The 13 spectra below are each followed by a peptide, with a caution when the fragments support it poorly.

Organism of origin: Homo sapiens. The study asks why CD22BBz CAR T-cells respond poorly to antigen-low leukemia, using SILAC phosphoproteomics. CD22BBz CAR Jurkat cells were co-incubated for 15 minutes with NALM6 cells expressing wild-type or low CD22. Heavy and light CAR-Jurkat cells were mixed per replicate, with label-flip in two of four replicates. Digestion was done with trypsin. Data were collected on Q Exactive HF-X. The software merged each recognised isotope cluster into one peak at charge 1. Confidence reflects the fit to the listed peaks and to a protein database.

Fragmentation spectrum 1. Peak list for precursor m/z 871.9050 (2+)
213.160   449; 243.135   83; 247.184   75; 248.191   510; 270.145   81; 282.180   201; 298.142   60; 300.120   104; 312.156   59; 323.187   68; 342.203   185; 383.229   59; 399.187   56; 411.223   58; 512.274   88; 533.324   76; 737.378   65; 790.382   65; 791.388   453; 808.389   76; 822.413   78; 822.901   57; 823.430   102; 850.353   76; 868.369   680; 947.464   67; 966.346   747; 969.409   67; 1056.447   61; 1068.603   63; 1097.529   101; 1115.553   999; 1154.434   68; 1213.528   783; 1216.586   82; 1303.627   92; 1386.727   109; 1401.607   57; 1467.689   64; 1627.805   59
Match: VLESTPAES[+79.9663]SEGLDPK[+4.0251] - toss-up; or VLESTPAESS[+79.9663]EGLDPK[+4.0251] - toss-up
Source protein: Rap guanine nucleotide exchange factor 6 (RAPGEF6, Q8TEU7) | Location: 1454-1469
Ions assigned under the best match:
213.160   449 "b2"; 243.135   83 "int. LE"; 247.184   75 "none"; 248.191   510 "y2"; 270.145   81 "int. TPA"; 282.180   201 "none"; 298.142   60 "int. PAE"; 300.120   104 "none"; 312.156   59 "none"; 323.187   68 "none"; 342.203   185 "b3"; 383.229   59 "none"; 399.187   56 "int. TPAE"; 411.223   58 "b4-H2O"; 512.274   88 "b5-H2O"; 533.324   76 "y5"; 737.378   65 "none"; 790.382   65 "none"; 791.388   453 "none"; 808.389   76 "none"; 822.413   78 "none"; 822.901   57 "none"; 823.430   102 "none"; 850.353   76 "none"; 868.369   680 "none"; 947.464   67 "y9-H3PO4"; 966.346   747 "none"; 969.409   67 "none"; 1056.447   61 "none"; 1068.603   63 "none"; 1097.529   101 "none"; 1115.553   999 "y11-H3PO4"; 1154.434   68 "none"; 1213.528   783 "y11"; 1216.586   82 "none"; 1303.627   92 "y13-H3PO4"; 1386.727   109 "none"; 1401.607   57 "y13"; 1467.689   64 "none"; 1627.805   59 "none"

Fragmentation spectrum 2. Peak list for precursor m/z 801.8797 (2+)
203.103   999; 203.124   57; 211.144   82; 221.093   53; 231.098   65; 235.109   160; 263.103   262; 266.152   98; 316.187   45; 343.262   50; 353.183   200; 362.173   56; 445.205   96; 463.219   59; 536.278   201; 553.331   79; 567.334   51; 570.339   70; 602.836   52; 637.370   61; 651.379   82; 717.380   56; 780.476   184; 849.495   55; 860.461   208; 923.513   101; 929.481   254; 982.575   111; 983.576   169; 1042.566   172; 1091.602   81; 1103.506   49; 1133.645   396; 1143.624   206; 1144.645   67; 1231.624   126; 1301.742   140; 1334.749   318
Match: DFVTIS[+79.9663]PVQPEER[+6.0201] - near certain
Elemental formula: C61[13C]6H106N17O26P | Matched intensity: 30% | Source protein: ATP-dependent DNA helicase PIF1 (PIF1, Q9H611) | Location: 146-158
Ions assigned:
203.103   999 "none"; 203.124   57 "none"; 211.144   82 "none"; 221.093   53 "none"; 231.098   65 "none"; 235.109   160 "a2"; 263.103   262 "b2"; 266.152   98 "none"; 316.187   45 "none"; 343.262   50 "none"; 353.183   200 "none"; 362.173   56 "b3"; 445.205   96 "b4-H2O"; 463.219   59 "b4"; 536.278   201 "y4"; 553.331   79 "none"; 567.334   51 "none"; 570.339   70 "none"; 602.836   52 "none"; 637.370   61 "none"; 651.379   82 "none"; 717.380   56 "none"; 780.476   184 "none"; 849.495   55 "none"; 860.461   208 "y7"; 923.513   101 "none"; 929.481   254 "y8-H3PO4"; 982.575   111 "none"; 983.576   169 "none"; 1042.566   172 "y9-H3PO4"; 1091.602   81 "none"; 1103.506   49 "none"; 1133.645   396 "none"; 1143.624   206 "y10-H3PO4"; 1144.645   67 "none"; 1231.624   126 "none"; 1301.742   140 "none"; 1334.749   318 "none"

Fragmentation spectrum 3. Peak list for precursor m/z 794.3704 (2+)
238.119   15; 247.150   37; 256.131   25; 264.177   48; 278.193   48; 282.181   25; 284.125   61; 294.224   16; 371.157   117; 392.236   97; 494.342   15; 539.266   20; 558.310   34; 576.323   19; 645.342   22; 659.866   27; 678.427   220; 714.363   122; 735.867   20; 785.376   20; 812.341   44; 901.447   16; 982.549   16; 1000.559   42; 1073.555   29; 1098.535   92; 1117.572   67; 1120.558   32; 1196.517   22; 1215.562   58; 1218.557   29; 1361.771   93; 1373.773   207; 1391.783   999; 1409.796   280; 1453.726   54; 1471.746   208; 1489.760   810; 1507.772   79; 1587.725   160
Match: TR[+6.0201]QPSS[+79.9663]S[+79.9663]PSSIIR[+6.0201] - very likely; or TR[+6.0201]QPS[+79.9663]SS[+79.9663]PSSIIR[+6.0201] - long shot
Elemental formula: C46[13C]12H104N20O27P2 | Matched intensity: 16% | Source protein: Protein FAM117B (FAM117B, Q6P1L5) | Location: 204-216
Ions assigned under the best match:
238.119   15 "none"; 247.150   37 "b2-NH3"; 256.131   25 "none"; 264.177   48 "b2"; 278.193   48 "none"; 282.181   25 "none"; 284.125   61 "none"; 294.224   16 "y2"; 371.157   117 "none"; 392.236   97 "b3"; 494.342   15 "y4"; 539.266   20 "none"; 558.310   34 "b5-H2O"; 576.323   19 "b5"; 645.342   22 "b6-H3PO4"; 659.866   27 "none"; 678.427   220 "y6"; 714.363   122 "none"; 735.867   20 "none"; 785.376   20 "parent-H2O 2+"; 812.341   44 "b7-H3PO4"; 901.447   16 "none"; 982.549   16 "none"; 1000.559   42 "none"; 1073.555   29 "none"; 1098.535   92 "y10-H3PO4"; 1117.572   67 "none"; 1120.558   32 "none"; 1196.517   22 "y10"; 1215.562   58 "none"; 1218.557   29 "none"; 1361.771   93 "none"; 1373.773   207 "none"; 1391.783   999 "none"; 1409.796   280 "none"; 1453.726   54 "none"; 1471.746   208 "none"; 1489.760   810 "none"; 1507.772   79 "none"; 1587.725   160 "none"

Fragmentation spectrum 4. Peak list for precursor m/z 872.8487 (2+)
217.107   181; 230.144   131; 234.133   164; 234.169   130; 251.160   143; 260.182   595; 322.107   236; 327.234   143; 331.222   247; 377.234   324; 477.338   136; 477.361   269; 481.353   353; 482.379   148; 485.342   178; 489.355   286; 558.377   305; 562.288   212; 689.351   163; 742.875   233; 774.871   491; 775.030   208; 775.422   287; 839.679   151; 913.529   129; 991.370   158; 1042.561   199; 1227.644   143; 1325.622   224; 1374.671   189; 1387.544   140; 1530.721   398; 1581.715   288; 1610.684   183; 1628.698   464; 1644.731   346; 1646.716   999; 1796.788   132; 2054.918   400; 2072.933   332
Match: R[+6.0201]PPK[+4.0251]S[+79.9663]PEEEGQM[+15.9949]S[+79.9663]S - very likely; or R[+6.0201]PPK[+4.0251]S[+79.9663]PEEEGQM[+15.9949]SS[+79.9663] - long shot
Elemental formula: C57[13C]6H101[2H]4N19O32P2S | Matched intensity: 26% | Source protein: Serine/arginine-rich splicing factor 8 (SRSF8, Q9BRL6) | Location: 269-282
Ions assigned under the best match:
217.107   181 "none"; 230.144   131 "none"; 234.133   164 "none"; 234.169   130 "none"; 251.160   143 "none"; 260.182   595 "b2"; 322.107   236 "y3-H3PO4"; 327.234   143 "int. PPK[+4.0251]"; 331.222   247 "none"; 377.234   324 "none"; 477.338   136 "none"; 477.361   269 "none"; 481.353   353 "none"; 482.379   148 "none"; 485.342   178 "none"; 489.355   286 "b4"; 558.377   305 "b5-H3PO4"; 562.288   212 "none"; 689.351   163 "none"; 742.875   233 "none"; 774.871   491 "none"; 775.030   208 "none"; 775.422   287 "none"; 839.679   151 "none"; 913.529   129 "b8-H3PO4"; 991.370   158 "y9-H3PO4"; 1042.561   199 "b9-H3PO4"; 1227.644   143 "b11-H3PO4"; 1325.622   224 "b11"; 1374.671   189 "b12-H3PO4"; 1387.544   140 "y12-H3PO4"; 1530.721   398 "none"; 1581.715   288 "none"; 1610.684   183 "none"; 1628.698   464 "none"; 1644.731   346 "none"; 1646.716   999 "none"; 1796.788   132 "none"; 2054.918   400 "none"; 2072.933   332 "none"

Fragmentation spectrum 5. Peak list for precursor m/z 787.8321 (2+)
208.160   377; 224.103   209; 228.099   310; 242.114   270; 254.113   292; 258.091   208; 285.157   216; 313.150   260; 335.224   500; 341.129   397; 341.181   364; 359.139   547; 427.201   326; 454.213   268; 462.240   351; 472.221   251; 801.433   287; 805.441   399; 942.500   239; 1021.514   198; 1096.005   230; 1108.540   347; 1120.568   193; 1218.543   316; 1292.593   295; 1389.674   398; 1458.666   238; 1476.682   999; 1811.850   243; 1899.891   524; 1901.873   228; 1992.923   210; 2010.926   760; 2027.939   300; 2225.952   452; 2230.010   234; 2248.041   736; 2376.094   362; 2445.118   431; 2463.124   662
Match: S[+79.9663]PSDSGYSYETIGK[+4.0251] - likely; or SPS[+79.9663]DSGYSYETIGK[+4.0251] - long shot
Source protein: Microtubule-associated protein 1B (MAP1B, P46821) | Location: 1915-1928
Ions assigned under the best match:
208.160   377 "y2"; 224.103   209 "none"; 228.099   310 "none"; 242.114   270 "none"; 254.113   292 "b3-H3PO4"; 258.091   208 "none"; 285.157   216 "none"; 313.150   260 "none"; 335.224   500 "none"; 341.129   397 "none"; 341.181   364 "none"; 359.139   547 "none"; 427.201   326 "none"; 454.213   268 "none"; 462.240   351 "none"; 472.221   251 "none"; 801.433   287 "y7"; 805.441   399 "none"; 942.500   239 "none"; 1021.514   198 "y9"; 1096.005   230 "none"; 1108.540   347 "y10"; 1120.568   193 "none"; 1218.543   316 "none"; 1292.593   295 "y12-H2O"; 1389.674   398 "y13-H2O"; 1458.666   238 "none"; 1476.682   999 "none"; 1811.850   243 "none"; 1899.891   524 "none"; 1901.873   228 "none"; 1992.923   210 "none"; 2010.926   760 "none"; 2027.939   300 "none"; 2225.952   452 "none"; 2230.010   234 "none"; 2248.041   736 "none"; 2376.094   362 "none"; 2445.118   431 "none"; 2463.124   662 "none"

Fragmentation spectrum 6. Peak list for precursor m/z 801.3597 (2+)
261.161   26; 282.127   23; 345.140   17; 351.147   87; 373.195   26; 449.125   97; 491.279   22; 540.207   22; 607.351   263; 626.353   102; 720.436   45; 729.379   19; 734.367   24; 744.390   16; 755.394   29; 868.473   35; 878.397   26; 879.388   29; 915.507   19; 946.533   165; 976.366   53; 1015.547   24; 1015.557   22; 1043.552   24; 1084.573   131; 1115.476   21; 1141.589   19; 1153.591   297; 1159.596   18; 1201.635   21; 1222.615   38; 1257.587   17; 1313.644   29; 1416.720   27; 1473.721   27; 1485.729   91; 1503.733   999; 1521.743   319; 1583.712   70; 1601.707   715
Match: ATGDGSS[+79.9663]PELPSLER[+6.0201] - likely; or ATGDGS[+79.9663]SPELPSLER[+6.0201] - long shot
Source protein: Zinc finger protein 106 (ZNF106, Q9H2Y7) | Location: 1020-1034
Ions assigned under the best match:
261.161   26 "none"; 282.127   23 "none"; 345.140   17 "b4"; 351.147   87 "none"; 373.195   26 "none"; 449.125   97 "none"; 491.279   22 "none"; 540.207   22 "none"; 607.351   263 "y5"; 626.353   102 "none"; 720.436   45 "y6"; 729.379   19 "none"; 734.367   24 "none"; 744.390   16 "none"; 755.394   29 "none"; 868.473   35 "none"; 878.397   26 "none"; 879.388   29 "none"; 915.507   19 "none"; 946.533   165 "y8"; 976.366   53 "none"; 1015.547   24 "y9-H3PO4"; 1015.557   22 "none"; 1043.552   24 "none"; 1084.573   131 "none"; 1115.476   21 "none"; 1141.589   19 "none"; 1153.591   297 "none"; 1159.596   18 "y11-H3PO4"; 1201.635   21 "none"; 1222.615   38 "none"; 1257.587   17 "y11"; 1313.644   29 "none"; 1416.720   27 "none"; 1473.721   27 "none"; 1485.729   91 "none"; 1503.733   999 "none"; 1521.743   319 "none"; 1583.712   70 "none"; 1601.707   715 "none"

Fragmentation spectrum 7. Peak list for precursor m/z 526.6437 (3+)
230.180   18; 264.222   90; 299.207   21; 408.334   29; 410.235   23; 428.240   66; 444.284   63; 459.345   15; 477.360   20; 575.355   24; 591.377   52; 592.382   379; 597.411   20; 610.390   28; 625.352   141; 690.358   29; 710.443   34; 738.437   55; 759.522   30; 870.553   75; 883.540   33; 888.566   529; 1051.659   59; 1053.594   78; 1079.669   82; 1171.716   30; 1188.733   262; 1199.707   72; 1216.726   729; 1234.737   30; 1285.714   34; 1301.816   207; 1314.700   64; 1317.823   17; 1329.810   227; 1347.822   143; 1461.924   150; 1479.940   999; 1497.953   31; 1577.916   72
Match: R[+6.0201]LK[+4.0251]S[+79.9663]DER[+6.0201]PVHIK[+4.0251] - near certain
Elemental formula: C52[13C]12H105[2H]8N22O21P | Matched intensity: 48% | Source protein: E3 ubiquitin-protein ligase TRIM33 (TRIM33, Q9UPN9) | Location: 1116-1127
Ions assigned:
230.180   18 "none"; 264.222   90 "y2"; 299.207   21 "y5 2+"; 408.334   29 "b3"; 410.235   23 "none"; 428.240   66 "none"; 444.284   63 "none"; 459.345   15 "none"; 477.360   20 "b4-H3PO4"; 575.355   24 "none"; 591.377   52 "none"; 592.382   379 "b5-H3PO4"; 597.411   20 "y5"; 610.390   28 "none"; 625.352   141 "none"; 690.358   29 "b5"; 710.443   34 "none"; 738.437   55 "none"; 759.522   30 "y6"; 870.553   75 "y7-H2O"; 883.540   33 "b7-H3PO4"; 888.566   529 "y7"; 1051.659   59 "none"; 1053.594   78 "none"; 1079.669   82 "b9-H3PO4"; 1171.716   30 "none"; 1188.733   262 "none"; 1199.707   72 "none"; 1216.726   729 "b10-H3PO4"; 1234.737   30 "none"; 1285.714   34 "none"; 1301.816   207 "none"; 1314.700   64 "b10"; 1317.823   17 "y11-H3PO4"; 1329.810   227 "b11-H3PO4"; 1347.822   143 "none"; 1461.924   150 "none"; 1479.940   999 "none"; 1497.953   31 "none"; 1577.916   72 "parent"

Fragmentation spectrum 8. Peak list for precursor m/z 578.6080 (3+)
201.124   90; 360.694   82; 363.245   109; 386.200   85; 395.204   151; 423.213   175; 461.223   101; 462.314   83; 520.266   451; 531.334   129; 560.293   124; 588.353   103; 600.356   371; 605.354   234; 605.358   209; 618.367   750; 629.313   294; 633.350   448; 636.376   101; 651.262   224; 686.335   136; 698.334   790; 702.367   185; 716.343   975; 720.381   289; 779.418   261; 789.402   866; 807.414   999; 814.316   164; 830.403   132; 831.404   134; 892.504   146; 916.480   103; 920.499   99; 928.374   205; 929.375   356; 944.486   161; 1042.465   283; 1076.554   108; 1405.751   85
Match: MR[+6.0201]EPLSSISS[+79.9663]VR[+6.0201]S[+79.9663]I - likely; or MR[+6.0201]EPLSSIS[+79.9663]SVR[+6.0201]S[+79.9663]I - long shot
Source protein: Sphingosine 1-phosphate receptor 4 (S1PR4, O95977) | Location: 371-384
Ions assigned under the best match:
201.124   90 "y2-H3PO4"; 360.694   82 "b6 2+"; 363.245   109 "y3-H3PO4"; 386.200   85 "none"; 395.204   151 "b7-H2O 2+"; 423.213   175 "b3"; 461.223   101 "y3"; 462.314   83 "y4-H3PO4"; 520.266   451 "b4"; 531.334   129 "none"; 560.293   124 "y4"; 588.353   103 "none"; 600.356   371 "none"; 605.354   234 "a5"; 605.358   209 "none"; 618.367   750 "none"; 629.313   294 "y5-H3PO4"; 633.350   448 "b5"; 636.376   101 "none"; 651.262   224 "none"; 686.335   136 "none"; 698.334   790 "none"; 702.367   185 "b6-H2O"; 716.343   975 "y6-H3PO4"; 720.381   289 "b6"; 779.418   261 "a7"; 789.402   866 "b7-H2O"; 807.414   999 "b7"; 814.316   164 "y6"; 830.403   132 "none"; 831.404   134 "none"; 892.504   146 "a8"; 916.480   103 "none"; 920.499   99 "b8"; 928.374   205 "none"; 929.375   356 "none"; 944.486   161 "none"; 1042.465   283 "none"; 1076.554   108 "b10-H3PO4"; 1405.751   85 "none"

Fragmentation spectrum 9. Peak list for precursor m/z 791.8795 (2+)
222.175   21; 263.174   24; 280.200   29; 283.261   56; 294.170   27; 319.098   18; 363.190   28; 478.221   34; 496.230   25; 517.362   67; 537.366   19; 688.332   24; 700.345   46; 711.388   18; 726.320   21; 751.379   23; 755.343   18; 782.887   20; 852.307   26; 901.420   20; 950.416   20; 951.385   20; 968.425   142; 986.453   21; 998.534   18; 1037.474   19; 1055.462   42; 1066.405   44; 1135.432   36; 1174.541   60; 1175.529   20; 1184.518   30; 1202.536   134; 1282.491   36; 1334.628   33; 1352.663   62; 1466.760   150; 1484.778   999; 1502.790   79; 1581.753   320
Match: R[+6.0201]MS[+79.9663]DEFVDSFK[+4.0251]K[+4.0251] - near certain
Elemental formula: C59[13C]6H94[2H]8N17O24PS | Matched intensity: 25% | Source protein: Bcl2-associated agonist of cell death (BAD, Q92934) | Location: 116-127
Ions assigned:
222.175   21 "none"; 263.174   24 "none"; 280.200   29 "none"; 283.261   56 "y2"; 294.170   27 "b2"; 319.098   18 "none"; 363.190   28 "b3-H3PO4"; 478.221   34 "b4-H3PO4"; 496.230   25 "none"; 517.362   67 "y4"; 537.366   19 "none"; 688.332   24 "none"; 700.345   46 "none"; 711.388   18 "none"; 726.320   21 "none"; 751.379   23 "none"; 755.343   18 "none"; 782.887   20 "parent-H2O 2+"; 852.307   26 "b6"; 901.420   20 "none"; 950.416   20 "none"; 951.385   20 "b7"; 968.425   142 "b8-H3PO4"; 986.453   21 "none"; 998.534   18 "none"; 1037.474   19 "none"; 1055.462   42 "b9-H3PO4"; 1066.405   44 "b8"; 1135.432   36 "b9-H2O"; 1174.541   60 "none"; 1175.529   20 "none"; 1184.518   30 "none"; 1202.536   134 "b10-H3PO4"; 1282.491   36 "b10-H2O"; 1334.628   33 "none"; 1352.663   62 "none"; 1466.760   150 "none"; 1484.778   999 "none"; 1502.790   79 "none"; 1581.753   320 "none"

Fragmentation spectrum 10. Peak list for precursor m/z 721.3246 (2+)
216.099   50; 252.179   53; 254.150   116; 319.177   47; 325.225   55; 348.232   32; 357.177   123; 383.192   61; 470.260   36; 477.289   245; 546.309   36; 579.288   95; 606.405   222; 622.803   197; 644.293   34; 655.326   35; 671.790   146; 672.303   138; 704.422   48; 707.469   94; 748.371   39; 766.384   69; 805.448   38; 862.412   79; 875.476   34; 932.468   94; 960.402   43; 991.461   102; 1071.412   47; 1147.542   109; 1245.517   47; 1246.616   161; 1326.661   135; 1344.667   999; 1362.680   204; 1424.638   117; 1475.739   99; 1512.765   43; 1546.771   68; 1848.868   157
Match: VPGVENSDS[+79.9663]PAQR[+6.0201] - very likely
Elemental formula: C49[13C]6H91N18O25P | Matched intensity: 31% | Source protein: Protein phosphatase 1 regulatory subunit 12C (PPP1R12C, Q9BZL4) | Location: 596-608
Ions assigned:
216.099   50 "none"; 252.179   53 "none"; 254.150   116 "b3"; 319.177   47 "none"; 325.225   55 "none"; 348.232   32 "none"; 357.177   123 "none"; 383.192   61 "int. PGVE"; 470.260   36 "none"; 477.289   245 "y4"; 546.309   36 "y5-H3PO4"; 579.288   95 "b6-NH3"; 606.405   222 "none"; 622.803   197 "y12-H3PO4 2+"; 644.293   34 "y5"; 655.326   35 "none"; 671.790   146 "y12 2+"; 672.303   138 "none"; 704.422   48 "none"; 707.469   94 "none"; 748.371   39 "y7-H3PO4"; 766.384   69 "none"; 805.448   38 "none"; 862.412   79 "y8-H3PO4"; 875.476   34 "none"; 932.468   94 "none"; 960.402   43 "y8"; 991.461   102 "y9-H3PO4"; 1071.412   47 "y9-H2O"; 1147.542   109 "y11-H3PO4"; 1245.517   47 "y11"; 1246.616   161 "none"; 1326.661   135 "none"; 1344.667   999 "none"; 1362.680   204 "none"; 1424.638   117 "none"; 1475.739   99 "none"; 1512.765   43 "none"; 1546.771   68 "none"; 1848.868   157 "none"

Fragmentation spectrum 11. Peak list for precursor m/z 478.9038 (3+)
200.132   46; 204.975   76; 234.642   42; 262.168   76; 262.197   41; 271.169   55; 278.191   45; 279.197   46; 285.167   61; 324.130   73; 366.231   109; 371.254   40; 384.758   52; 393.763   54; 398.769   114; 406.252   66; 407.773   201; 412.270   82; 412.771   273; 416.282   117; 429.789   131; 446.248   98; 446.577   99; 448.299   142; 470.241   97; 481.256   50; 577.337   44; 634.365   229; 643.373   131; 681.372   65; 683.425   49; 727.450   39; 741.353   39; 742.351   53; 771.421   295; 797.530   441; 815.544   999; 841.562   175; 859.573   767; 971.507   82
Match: R[+6.0201]VHS[+79.9663]TSSLDSQK[+4.0251] - likely; or R[+6.0201]VHST[+79.9663]SSLDSQK[+4.0251] - long shot
Source protein: Spatacsin (SPG11, Q96JI7) | Location: 1952-1963
Ions assigned under the best match:
200.132   46 "b3 2+"; 204.975   76 "none"; 234.642   42 "b4-H3PO4 2+"; 262.168   76 "y2-NH3"; 262.197   41 "b2"; 271.169   55 "none"; 278.191   45 "none"; 279.197   46 "y2"; 285.167   61 "b5-H3PO4 2+"; 324.130   73 "none"; 366.231   109 "y3"; 371.254   40 "none"; 384.758   52 "none"; 393.763   54 "none"; 398.769   114 "none"; 406.252   66 "none"; 407.773   201 "none"; 412.270   82 "none"; 412.771   273 "none"; 416.282   117 "none"; 429.789   131 "none"; 446.248   98 "parent-H3PO4 3+"; 446.577   99 "none"; 448.299   142 "none"; 470.241   97 "none"; 481.256   50 "y4"; 577.337   44 "none"; 634.365   229 "none"; 643.373   131 "none"; 681.372   65 "y6"; 683.425   49 "none"; 727.450   39 "none"; 741.353   39 "none"; 742.351   53 "none"; 771.421   295 "none"; 797.530   441 "none"; 815.544   999 "none"; 841.562   175 "none"; 859.573   767 "none"; 971.507   82 "b9-H3PO4"

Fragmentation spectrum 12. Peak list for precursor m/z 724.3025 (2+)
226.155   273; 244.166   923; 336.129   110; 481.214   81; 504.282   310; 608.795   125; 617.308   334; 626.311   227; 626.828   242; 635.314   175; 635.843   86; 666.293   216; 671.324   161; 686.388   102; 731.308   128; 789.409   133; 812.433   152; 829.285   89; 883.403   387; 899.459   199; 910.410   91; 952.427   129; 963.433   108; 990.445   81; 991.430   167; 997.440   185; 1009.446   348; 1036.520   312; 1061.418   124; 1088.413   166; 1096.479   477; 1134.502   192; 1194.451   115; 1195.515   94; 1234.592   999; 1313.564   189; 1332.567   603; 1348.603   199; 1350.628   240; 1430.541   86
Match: GPVSGS[+79.9663]PDSMNASR[+6.0201] - very likely
Elemental formula: C47[13C]6H89N18O25PS | Matched intensity: 20% | Source protein: Inhibitor of nuclear factor kappa-B kinase subunit beta (IKBKB, O14920) | Location: 667-680
Ions assigned:
226.155   273 "a3"; 244.166   923 "none"; 336.129   110 "none"; 481.214   81 "none"; 504.282   310 "none"; 608.795   125 "none"; 617.308   334 "none"; 626.311   227 "none"; 626.828   242 "none"; 635.314   175 "none"; 635.843   86 "none"; 666.293   216 "none"; 671.324   161 "y6"; 686.388   102 "none"; 731.308   128 "none"; 789.409   133 "none"; 812.433   152 "none"; 829.285   89 "none"; 883.403   387 "y8"; 899.459   199 "none"; 910.410   91 "none"; 952.427   129 "y9-H3PO4"; 963.433   108 "none"; 990.445   81 "none"; 991.430   167 "none"; 997.440   185 "none"; 1009.446   348 "y10-H3PO4"; 1036.520   312 "none"; 1061.418   124 "none"; 1088.413   166 "none"; 1096.479   477 "y11-H3PO4"; 1134.502   192 "none"; 1194.451   115 "y11"; 1195.515   94 "none"; 1234.592   999 "none"; 1313.564   189 "none"; 1332.567   603 "none"; 1348.603   199 "none"; 1350.628   240 "none"; 1430.541   86 "none"

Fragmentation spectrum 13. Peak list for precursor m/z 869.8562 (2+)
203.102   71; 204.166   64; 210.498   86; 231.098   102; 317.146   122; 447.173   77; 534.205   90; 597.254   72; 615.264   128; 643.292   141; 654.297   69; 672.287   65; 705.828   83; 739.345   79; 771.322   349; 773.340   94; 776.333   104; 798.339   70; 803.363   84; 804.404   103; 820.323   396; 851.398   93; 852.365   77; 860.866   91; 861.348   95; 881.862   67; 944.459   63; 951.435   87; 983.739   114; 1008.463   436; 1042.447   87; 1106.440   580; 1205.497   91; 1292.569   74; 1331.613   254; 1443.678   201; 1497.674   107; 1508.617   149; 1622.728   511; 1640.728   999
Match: TETDSVGT[+79.9663]PQSNGGM[+15.9949]R[+6.0201] - very likely
Elemental formula: C57[13C]6H106N21O32PS | Matched intensity: 35% | Source protein: Rac GTPase-activating protein 1 (RACGAP1, Q9H0H5) | Location: 270-285
Ions assigned:
203.102   71 "a2"; 204.166   64 "none"; 210.498   86 "none"; 231.098   102 "b2"; 317.146   122 "none"; 447.173   77 "b4"; 534.205   90 "b5"; 597.254   72 "none"; 615.264   128 "b6-H2O"; 643.292   141 "y6"; 654.297   69 "none"; 672.287   65 "b7-H2O"; 705.828   83 "y14-H3PO4 2+"; 739.345   79 "none"; 771.322   349 "none"; 773.340   94 "none"; 776.333   104 "none"; 798.339   70 "none"; 803.363   84 "none"; 804.404   103 "y8-CH4SO"; 820.323   396 "none"; 851.398   93 "none"; 852.365   77 "none"; 860.866   91 "none"; 861.348   95 "parent-NH3 2+"; 881.862   67 "none"; 944.459   63 "none"; 951.435   87 "y9-H3PO4"; 983.739   114 "none"; 1008.463   436 "y10-H3PO4"; 1042.447   87 "y10-CH4SO"; 1106.440   580 "y10"; 1205.497   91 "none"; 1292.569   74 "none"; 1331.613   254 "none"; 1443.678   201 "none"; 1497.674   107 "none"; 1508.617   149 "y14"; 1622.728   511 "none"; 1640.728   999 "none"